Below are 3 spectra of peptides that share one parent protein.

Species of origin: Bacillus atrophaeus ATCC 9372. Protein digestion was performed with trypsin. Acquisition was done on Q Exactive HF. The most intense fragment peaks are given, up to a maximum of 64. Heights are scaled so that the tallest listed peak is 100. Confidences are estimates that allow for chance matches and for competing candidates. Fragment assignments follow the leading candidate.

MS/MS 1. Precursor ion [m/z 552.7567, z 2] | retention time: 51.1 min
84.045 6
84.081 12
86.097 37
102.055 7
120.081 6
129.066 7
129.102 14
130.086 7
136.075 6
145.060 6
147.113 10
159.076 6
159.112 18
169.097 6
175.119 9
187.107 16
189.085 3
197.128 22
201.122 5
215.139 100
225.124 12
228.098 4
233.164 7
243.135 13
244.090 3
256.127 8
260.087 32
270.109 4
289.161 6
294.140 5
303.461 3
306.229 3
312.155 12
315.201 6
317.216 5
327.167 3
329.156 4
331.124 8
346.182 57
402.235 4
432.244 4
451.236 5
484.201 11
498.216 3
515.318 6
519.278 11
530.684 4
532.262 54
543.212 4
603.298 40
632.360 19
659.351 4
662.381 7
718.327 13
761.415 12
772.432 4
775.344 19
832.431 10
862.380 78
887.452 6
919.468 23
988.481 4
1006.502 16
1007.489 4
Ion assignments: {"y1 +R": 175.119, "y3 +GG": 289.161, "y4 +G": 346.182, "y5 +W": 532.262, "y6 +A": 603.298, "y7 +D": 718.327, "y8 +G": 775.344, "y9 +S": 862.380, "b2 +EI": 243.135, "y4-NH3": 329.156, "b2-H2O": 225.124, "b3-H2O": 312.155, "b5-H2O": 484.201, "a1": 102.055, "a2": 215.139, "internal-SG": 145.060, "internal-IS": 201.122, "internal-GDA": 244.090, "internal-SGD": 260.087, "internal-SGDA": 331.124, "E-H2O immonium": 84.045, "L/I immonium": 86.097}
Leading candidate: EISGDAWGGGR
Certainty: 0.99
Other contenders: none
Another precursor seems to contribute: VSSAELSDAVK/2 at m/z 553.29, with y1 147.113, b2 187.107, y3 317.216, y4 432.244, y5 519.278, y6 632.360, y9 919.468, y10 1006.502

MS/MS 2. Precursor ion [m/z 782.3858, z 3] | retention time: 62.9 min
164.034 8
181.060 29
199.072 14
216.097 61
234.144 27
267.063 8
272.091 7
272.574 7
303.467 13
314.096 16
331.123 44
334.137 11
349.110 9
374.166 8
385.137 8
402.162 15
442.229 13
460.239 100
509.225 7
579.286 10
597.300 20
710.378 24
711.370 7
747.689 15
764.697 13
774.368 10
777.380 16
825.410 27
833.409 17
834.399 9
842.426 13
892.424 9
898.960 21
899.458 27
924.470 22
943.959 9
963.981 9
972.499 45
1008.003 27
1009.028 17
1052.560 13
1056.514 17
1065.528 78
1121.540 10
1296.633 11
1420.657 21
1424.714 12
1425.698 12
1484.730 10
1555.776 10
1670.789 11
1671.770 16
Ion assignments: {"y2 +SK": 234.144, "y4 +PE": 460.239, "y5 +H": 597.300, "y6 +I": 710.378, "y7 +D": 825.410, "y8 +V": 924.470, "y9 +K": 1052.560, "y11 +ED": 1296.633, "y12 +K": 1424.714, "y13 +M": 1555.776, "y14^2+ +Q": 842.426, "y15^2+ +L": 898.960, "y16^2+ +F": 972.499, "y17^2+ +A": 1008.003, "y18^2+ +D": 1065.528, "b2 +SQ": 216.097, "b3 +D": 331.123, "b4 +A": 402.162, "b18^2+": 1056.514, "y4-H2O": 442.229, "y5-H2O": 579.286, "y14-H2O^2+": 833.409, "y16-NH3^2+": 963.981, "b2-NH3": 199.072, "b3-NH3": 314.096, "b4-NH3": 385.137, "a4": 374.166, "internal-DAF": 334.137, "y15^2+ isotope": 899.458}
Leading candidate: SQDAFLQMKEDKVDIHPESK
Certainty: 0.99
Other contenders: none

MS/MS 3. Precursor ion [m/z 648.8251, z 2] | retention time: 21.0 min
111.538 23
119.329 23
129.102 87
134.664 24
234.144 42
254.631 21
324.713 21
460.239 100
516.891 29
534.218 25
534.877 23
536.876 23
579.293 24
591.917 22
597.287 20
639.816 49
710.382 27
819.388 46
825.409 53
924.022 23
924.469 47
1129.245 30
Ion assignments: {"y2 +SK": 234.144, "y4 +PE": 460.239, "y6 +IH": 710.382, "y7 +D": 825.409, "y8 +V": 924.469, "y1-H2O": 129.102, "y5-H2O": 579.293, "parent-H2O^2+": 639.816}
Leading candidate: EDKVDIHPESK
Certainty: 0.99
Other contenders: none

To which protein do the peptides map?
Quinol oxidase subunit 1 (BATR1942_17000, A0ABN3ZGD9).

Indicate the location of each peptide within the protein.
EISGDAWGGGR (523-533), SQDAFLQMKEDKVDIHPESK (557-576), EDKVDIHPESK (566-576).

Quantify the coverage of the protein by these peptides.
31/649 residues (5%).